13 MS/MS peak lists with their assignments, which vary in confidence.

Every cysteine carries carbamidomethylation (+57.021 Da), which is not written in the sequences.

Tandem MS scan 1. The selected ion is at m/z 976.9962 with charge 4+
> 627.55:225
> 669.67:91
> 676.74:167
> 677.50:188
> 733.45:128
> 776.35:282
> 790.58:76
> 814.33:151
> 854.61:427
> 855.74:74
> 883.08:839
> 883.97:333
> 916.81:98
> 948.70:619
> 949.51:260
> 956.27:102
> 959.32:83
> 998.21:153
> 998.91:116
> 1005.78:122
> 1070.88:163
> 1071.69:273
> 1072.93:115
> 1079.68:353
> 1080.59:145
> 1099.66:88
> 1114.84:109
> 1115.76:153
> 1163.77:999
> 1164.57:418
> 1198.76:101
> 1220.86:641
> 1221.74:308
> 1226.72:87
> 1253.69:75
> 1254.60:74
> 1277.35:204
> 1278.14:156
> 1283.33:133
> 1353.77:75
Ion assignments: -
Shortlist: unidentified

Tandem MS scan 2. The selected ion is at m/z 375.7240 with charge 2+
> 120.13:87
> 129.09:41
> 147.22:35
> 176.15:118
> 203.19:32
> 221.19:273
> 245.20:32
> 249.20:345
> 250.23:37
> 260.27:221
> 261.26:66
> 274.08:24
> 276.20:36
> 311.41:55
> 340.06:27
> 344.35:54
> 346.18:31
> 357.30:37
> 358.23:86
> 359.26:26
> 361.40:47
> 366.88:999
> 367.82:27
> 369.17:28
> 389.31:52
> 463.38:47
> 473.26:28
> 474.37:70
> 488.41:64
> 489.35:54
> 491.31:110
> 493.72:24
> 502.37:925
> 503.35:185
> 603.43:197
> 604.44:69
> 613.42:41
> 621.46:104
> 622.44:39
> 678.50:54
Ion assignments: -
Shortlist: no peptide assigned

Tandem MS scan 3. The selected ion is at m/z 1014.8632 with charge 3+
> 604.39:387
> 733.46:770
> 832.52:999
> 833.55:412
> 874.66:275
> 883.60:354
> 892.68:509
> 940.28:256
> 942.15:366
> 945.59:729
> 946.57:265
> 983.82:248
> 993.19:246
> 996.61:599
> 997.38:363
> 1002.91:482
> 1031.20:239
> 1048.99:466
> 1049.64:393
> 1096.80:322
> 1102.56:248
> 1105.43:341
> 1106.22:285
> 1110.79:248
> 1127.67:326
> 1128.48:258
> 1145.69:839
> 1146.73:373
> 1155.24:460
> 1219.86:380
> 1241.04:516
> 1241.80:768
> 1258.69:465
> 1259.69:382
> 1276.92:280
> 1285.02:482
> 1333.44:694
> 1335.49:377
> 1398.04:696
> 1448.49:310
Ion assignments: -
Shortlist: none found

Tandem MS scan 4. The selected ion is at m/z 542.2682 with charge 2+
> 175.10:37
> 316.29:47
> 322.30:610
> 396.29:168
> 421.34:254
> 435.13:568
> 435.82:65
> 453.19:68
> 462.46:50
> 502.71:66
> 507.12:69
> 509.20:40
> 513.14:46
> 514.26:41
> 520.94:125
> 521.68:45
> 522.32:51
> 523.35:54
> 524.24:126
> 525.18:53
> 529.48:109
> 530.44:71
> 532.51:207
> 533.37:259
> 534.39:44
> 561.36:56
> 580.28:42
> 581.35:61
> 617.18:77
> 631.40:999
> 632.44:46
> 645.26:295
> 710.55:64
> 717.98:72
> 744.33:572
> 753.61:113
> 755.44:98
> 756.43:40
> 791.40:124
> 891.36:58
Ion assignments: y1 +R at 175.10; y2 +F at 322.30; y3 +V at 421.34; y5 +PI at 631.40; y5 2+ at 316.29; y6 +C at 791.40; y6 2+ at 396.29; b3 +EYC at 453.19; b3-H2O at 435.13; b5-H2O at 645.26; b6-H2O at 744.33; b7-H2O at 891.36; a4 at 522.32; p-H2O 2+ at 533.37; y5 isotope at 632.44
Shortlist:
1) EYCPIVFR, 0.98
Modified residues: only the fixed ones
Explained intensity: 69%
Bonds covered: 5 of 7
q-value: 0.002

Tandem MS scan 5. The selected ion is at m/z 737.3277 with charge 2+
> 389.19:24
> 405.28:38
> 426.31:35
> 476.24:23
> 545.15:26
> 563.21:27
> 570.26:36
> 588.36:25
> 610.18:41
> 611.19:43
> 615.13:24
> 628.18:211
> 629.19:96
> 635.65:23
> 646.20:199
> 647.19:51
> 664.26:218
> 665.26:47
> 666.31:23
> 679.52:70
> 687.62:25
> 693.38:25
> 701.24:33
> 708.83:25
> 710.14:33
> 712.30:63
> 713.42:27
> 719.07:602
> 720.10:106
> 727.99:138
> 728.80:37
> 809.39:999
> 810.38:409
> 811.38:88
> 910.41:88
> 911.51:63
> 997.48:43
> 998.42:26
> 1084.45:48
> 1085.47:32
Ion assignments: -
Shortlist: none found

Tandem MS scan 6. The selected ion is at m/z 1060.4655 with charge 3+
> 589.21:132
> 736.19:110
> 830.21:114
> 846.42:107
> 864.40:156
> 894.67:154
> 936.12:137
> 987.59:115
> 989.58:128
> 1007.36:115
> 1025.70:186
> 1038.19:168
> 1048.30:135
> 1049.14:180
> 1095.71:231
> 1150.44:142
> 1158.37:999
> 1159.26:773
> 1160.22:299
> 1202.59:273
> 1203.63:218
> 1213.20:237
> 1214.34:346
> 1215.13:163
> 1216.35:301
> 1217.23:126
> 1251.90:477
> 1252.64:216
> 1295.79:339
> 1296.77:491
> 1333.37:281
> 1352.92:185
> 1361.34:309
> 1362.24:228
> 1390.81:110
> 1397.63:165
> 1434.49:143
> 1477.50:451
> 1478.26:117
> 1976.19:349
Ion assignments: -
Shortlist: unassigned

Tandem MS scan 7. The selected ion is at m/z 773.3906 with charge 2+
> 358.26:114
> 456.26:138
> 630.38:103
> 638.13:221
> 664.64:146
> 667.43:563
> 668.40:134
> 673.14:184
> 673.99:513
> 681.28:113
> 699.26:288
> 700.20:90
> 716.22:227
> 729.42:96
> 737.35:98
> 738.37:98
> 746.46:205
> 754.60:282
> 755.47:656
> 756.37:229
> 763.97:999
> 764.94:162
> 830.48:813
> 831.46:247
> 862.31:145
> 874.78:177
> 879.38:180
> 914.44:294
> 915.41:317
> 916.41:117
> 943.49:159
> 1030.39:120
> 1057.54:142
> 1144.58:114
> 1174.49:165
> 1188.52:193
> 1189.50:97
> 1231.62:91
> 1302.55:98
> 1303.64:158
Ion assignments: y6 at 746.46; b10 at 1174.49; b11 +Q at 1302.55; y4-NH3 at 456.26; y6-NH3 at 729.42; y10-NH3 at 1188.52; p-H2O 2+ at 763.97; y10-NH3 isotope at 1189.50
Shortlist:
1) QLVQSM[Oxidation]PWSTQPK, 0.30
2) another sequence or form, 0.70

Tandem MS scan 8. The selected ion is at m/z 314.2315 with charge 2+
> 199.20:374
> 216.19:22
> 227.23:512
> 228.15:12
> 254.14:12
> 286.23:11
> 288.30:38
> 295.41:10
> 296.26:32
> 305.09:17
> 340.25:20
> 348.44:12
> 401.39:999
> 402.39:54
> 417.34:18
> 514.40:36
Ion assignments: -
Shortlist: not identified

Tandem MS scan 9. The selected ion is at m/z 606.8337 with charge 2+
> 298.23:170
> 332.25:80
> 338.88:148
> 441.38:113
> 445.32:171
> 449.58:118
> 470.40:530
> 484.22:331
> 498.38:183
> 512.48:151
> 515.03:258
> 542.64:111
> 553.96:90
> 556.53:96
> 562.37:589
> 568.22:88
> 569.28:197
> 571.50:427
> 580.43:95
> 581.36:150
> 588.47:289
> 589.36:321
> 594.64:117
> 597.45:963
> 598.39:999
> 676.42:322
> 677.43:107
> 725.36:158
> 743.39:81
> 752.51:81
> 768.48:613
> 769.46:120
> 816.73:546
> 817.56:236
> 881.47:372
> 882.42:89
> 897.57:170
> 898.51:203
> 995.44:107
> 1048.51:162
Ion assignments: y4 at 470.40; y5 +Q at 598.39; y7 +GL at 768.48; y8 +E at 897.57; y8 2+ at 449.58; y9 2+ +W at 542.64; b3 +EWE at 445.32; b6 +GLQ at 743.39; y5-H2O at 580.43; y5-NH3 at 581.36; b2-H2O at 298.23; b4-H2O at 484.22; b6-H2O at 725.36; b9-H2O at 1048.51; y7 isotope at 769.46
Shortlist:
1) EWEGLQPLIK, 0.95
Modified residues: none
Explained intensity: 39%
Bonds covered: 5 of 9
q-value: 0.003

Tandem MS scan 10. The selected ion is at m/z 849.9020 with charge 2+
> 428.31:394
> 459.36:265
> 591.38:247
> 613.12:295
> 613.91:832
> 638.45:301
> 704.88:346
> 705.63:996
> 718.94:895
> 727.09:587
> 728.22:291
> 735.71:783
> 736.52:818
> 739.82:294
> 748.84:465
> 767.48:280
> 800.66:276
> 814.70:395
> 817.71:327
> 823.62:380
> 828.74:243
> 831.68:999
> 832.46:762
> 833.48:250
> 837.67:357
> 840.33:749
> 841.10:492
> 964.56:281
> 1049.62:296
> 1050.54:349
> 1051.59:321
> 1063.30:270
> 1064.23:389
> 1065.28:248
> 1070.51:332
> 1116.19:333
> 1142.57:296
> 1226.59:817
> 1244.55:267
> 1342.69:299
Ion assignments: -
Shortlist: unknown

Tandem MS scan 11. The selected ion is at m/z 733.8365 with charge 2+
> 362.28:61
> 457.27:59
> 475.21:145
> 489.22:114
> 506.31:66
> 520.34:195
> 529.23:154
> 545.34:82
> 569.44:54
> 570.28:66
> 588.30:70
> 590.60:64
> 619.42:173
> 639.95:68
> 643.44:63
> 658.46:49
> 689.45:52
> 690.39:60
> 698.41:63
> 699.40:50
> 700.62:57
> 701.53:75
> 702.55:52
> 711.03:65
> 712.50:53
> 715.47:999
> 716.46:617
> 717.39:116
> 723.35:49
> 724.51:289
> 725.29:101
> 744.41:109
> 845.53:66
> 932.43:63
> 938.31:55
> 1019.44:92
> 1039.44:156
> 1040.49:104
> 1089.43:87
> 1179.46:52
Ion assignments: y4 at 529.23; y5 +N at 643.44; y6 +T at 744.41; y7 +T at 845.53; y8 +S at 932.43; y9 +S at 1019.44; y10 +C at 1179.46; y11 2+ +V at 639.95; b7 at 723.35; b9 +TN at 938.31; b11-NH3 at 1089.43
Shortlist:
1) TSVCSSTTNPAWR, 0.99
Modified residues: only the fixed ones
Explained intensity: 17%
Bonds covered: 8 of 12
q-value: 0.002

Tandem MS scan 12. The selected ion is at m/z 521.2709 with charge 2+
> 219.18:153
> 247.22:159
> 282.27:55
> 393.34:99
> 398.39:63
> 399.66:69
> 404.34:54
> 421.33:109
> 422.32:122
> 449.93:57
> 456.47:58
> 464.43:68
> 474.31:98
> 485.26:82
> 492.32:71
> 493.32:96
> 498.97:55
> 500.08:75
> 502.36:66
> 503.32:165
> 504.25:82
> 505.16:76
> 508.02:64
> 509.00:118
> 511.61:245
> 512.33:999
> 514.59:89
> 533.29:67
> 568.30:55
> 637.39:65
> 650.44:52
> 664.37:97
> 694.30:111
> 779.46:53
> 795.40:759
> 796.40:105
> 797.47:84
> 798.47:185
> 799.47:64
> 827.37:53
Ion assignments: y4 at 474.31; y5 +Y at 637.39; y6 +G at 694.30; y7 +T at 795.40; y7 2+ at 398.39; b2 +FV at 247.22; b5 +TGY at 568.30; a2 at 219.18; p-H2O 2+ at 512.33; y7 isotope at 796.40
Shortlist:
1) FVTGYGLER, 0.70
2) another sequence or form, 0.30

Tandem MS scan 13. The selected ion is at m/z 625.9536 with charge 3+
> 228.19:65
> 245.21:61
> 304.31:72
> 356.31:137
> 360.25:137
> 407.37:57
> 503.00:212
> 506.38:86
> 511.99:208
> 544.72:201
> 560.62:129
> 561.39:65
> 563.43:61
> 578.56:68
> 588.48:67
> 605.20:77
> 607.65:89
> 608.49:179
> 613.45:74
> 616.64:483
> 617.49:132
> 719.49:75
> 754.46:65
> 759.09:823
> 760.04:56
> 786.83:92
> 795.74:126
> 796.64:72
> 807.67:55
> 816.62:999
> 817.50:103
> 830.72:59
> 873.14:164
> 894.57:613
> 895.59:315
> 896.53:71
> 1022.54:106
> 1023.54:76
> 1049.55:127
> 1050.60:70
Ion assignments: -
Shortlist: not identified

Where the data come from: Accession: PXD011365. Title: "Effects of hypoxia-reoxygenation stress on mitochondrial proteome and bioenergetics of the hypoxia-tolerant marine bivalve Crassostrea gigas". The sample was obtained from Magallana gigas. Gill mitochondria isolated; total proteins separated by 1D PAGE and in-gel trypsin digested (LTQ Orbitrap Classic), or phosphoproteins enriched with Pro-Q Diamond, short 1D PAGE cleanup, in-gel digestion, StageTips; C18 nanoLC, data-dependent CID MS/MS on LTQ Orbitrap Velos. The digesting enzyme was trypsin. Low-resolution MS/MS; allow 0.5 m/z on fragment masses.